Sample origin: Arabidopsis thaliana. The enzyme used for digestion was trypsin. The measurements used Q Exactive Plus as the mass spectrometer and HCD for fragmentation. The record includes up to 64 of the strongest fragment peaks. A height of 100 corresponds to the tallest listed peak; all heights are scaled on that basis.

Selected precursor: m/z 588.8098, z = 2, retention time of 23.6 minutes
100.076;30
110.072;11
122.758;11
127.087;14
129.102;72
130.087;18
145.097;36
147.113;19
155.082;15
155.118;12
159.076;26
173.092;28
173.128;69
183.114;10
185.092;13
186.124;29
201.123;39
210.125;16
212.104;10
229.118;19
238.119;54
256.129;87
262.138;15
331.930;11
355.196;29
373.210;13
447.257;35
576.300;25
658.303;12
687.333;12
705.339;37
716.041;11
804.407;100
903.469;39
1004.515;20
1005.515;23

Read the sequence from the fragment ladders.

Charge 2+ and m/z 588.8098 put the neutral mass of the precursor at 1175.605 Da.

y-ion series, C-terminus onward, starting at 19.018 (water plus a proton):
y1 147.113: +128.095 = K
y2 262.138: +115.025 = D
y4 447.257: +185.119 = possibly G + K (order not shown)
y5 576.300: +129.043 = E
y6 705.339: +129.039 = E
y7 804.407: +99.068 = V
y8 903.469: +99.062 = V
y9 1004.515: +101.046 = T
End of the y ladder to MH+: 172.10 = possibly A + T (order not shown)

The b ions, taken from the N-terminus, build up from a proton (1.007):
b2 173.092: +172.085 = possibly A + T (order not shown)
b4 373.210: +200.118 = possibly L/I + S, or T + V (order not shown)

From these steps alone: <gap 172.085>TVVEE<gap 185.119>DK.

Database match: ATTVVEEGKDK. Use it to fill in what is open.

AT accounts for the 172.085 gap (calc. 172.085).
GK accounts for the 185.119 gap (calc. 185.116).
Its calculated mass is 1175.603 Da, and the precursor gives 1175.605.

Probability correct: 0.99
Labelled peaks: y1 147.113; y2 262.138; y4 447.257; y5 576.300; y6 705.339; y7 804.407; y8 903.469; y9 1004.515; b2 173.092; b4 373.210; y1-H2O 129.102; y1-NH3 130.087; y6-H2O 687.333; b2-H2O 155.082; b3-H2O 256.129; b4-H2O 355.196; a2 145.097; internal-TV-CO 173.128; internal-TV-H2O 183.114; internal-GK 186.124; internal-TV 201.123; internal-VE 229.118; y9 M+1 1005.515